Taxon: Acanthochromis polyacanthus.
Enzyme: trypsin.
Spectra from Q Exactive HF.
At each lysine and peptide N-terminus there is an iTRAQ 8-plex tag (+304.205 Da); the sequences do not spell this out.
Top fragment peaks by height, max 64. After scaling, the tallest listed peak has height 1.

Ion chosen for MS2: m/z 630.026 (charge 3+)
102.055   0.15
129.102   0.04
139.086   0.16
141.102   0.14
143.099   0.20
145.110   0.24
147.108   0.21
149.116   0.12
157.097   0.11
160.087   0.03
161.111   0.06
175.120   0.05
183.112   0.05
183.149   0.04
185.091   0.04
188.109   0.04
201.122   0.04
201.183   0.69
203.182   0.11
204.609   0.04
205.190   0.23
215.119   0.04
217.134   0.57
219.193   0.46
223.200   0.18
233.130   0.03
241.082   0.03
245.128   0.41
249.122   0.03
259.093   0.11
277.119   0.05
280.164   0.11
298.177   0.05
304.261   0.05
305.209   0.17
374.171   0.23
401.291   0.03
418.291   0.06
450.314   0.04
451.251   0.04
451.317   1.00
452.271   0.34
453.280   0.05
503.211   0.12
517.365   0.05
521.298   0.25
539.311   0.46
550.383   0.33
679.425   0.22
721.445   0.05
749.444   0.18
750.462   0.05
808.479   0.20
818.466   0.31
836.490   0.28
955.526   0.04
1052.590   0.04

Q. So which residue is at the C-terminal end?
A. It is lysine (K).

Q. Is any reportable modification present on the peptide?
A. The answer is no.

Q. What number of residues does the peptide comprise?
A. It has 11 residues.

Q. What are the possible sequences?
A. FSPLSPFEEVK
Conf.: confident
Other possibilities: nothing close

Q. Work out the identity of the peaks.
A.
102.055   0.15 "imm E"
129.102   0.04 "?"
139.086   0.16 "?"
141.102   0.14 "?"
143.099   0.20 "?"
145.110   0.24 "?"
147.108   0.21 "?"
149.116   0.12 "?"
157.097   0.11 "?"
160.087   0.03 "?"
161.111   0.06 "?"
175.120   0.05 "?"
183.112   0.05 "?"
183.149   0.04 "?"
185.091   0.04 "?"
188.109   0.04 "?"
201.122   0.04 "?"
201.183   0.69 "?"
203.182   0.11 "?"
204.609   0.04 "?"
205.190   0.23 "?"
215.119   0.04 "?"
217.134   0.57 "?"
219.193   0.46 "?"
223.200   0.18 "?"
233.130   0.03 "?"
241.082   0.03 "?"
245.128   0.41 "?"
249.122   0.03 "?"
259.093   0.11 "?"
277.119   0.05 "?"
280.164   0.11 "internal SPL-H2O"
298.177   0.05 "internal SPL"
304.261   0.05 "?"
305.209   0.17 "tag ion"
374.171   0.23 "internal PFE"
401.291   0.03 "?"
418.291   0.06 "?"
450.314   0.04 "?"
451.251   0.04 "?"
451.317   1.00 "y1"
452.271   0.34 "?"
453.280   0.05 "?"
503.211   0.12 "internal PFEE"
517.365   0.05 "?"
521.298   0.25 "b2-H2O"
539.311   0.46 "b2"
550.383   0.33 "y2"
679.425   0.22 "y3"
721.445   0.05 "?"
749.444   0.18 "b4"
750.462   0.05 "?"
808.479   0.20 "y4"
818.466   0.31 "b5-H2O"
836.490   0.28 "b5"
955.526   0.04 "y5"
1052.590   0.04 "y6"

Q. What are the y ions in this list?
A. y1, y2, y3, y4, y5 and y6.

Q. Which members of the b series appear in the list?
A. b2, b4 and b5.